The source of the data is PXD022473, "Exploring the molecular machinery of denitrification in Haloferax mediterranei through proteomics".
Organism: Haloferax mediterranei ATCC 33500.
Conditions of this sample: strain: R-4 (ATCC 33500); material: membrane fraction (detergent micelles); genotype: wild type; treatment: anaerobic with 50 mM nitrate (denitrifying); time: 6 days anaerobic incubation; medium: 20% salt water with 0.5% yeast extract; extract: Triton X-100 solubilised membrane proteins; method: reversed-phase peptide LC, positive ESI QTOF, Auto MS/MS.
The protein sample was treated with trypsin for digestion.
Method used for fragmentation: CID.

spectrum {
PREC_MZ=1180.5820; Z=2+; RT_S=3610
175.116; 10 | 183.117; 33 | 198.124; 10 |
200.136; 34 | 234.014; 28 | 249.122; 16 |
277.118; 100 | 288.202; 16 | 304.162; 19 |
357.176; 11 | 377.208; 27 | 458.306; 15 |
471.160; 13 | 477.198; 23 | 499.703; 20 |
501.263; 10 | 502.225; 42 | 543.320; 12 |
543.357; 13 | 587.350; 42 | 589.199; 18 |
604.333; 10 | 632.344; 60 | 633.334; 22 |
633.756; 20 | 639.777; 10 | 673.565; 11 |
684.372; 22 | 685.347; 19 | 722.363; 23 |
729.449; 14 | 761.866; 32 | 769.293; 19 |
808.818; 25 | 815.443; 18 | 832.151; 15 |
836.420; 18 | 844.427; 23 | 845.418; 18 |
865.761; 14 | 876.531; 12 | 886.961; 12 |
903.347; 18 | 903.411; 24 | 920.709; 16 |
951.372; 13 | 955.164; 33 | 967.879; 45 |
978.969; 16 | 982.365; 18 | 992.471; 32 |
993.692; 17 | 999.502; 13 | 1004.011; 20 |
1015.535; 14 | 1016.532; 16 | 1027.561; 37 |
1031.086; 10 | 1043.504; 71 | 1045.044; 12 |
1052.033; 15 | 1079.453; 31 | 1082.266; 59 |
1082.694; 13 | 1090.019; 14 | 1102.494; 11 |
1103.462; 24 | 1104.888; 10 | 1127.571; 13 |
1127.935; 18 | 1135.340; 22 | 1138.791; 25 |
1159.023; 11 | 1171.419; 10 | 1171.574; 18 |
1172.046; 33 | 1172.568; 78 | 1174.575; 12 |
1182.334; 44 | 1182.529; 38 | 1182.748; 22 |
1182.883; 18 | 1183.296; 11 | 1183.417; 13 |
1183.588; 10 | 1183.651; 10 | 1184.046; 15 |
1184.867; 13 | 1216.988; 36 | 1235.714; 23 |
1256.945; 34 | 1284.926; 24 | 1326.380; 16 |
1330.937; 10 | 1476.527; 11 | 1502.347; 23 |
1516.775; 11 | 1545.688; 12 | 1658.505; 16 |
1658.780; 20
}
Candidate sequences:
#1 KFENIPDEEKDEALDEAVIR (secure)
Mods: none | Formula: C102H162N26O38 | Calculated mass: 2359.1543 Da | Error: -2.1 ppm | Matched intensity: 18% | Bonds covered: 10 of 19 | Organism: Haloferax mediterranei
Assigned peaks:
y1: 175.116
y2: 288.202
y4: 458.306
b4-NH3: 502.225
y5: 587.350
b5: 632.344
y6-H2O: 684.372
y6-NH3: 685.347
y7: 815.443
b7: 844.427
y9: 1015.535
y9 iso1: 1016.532
b9: 1102.494
precursor-H2O^2+: 1171.574
precursor-NH3^2+: 1172.046
y13: 1516.775
b13: 1545.688
b14: 1658.780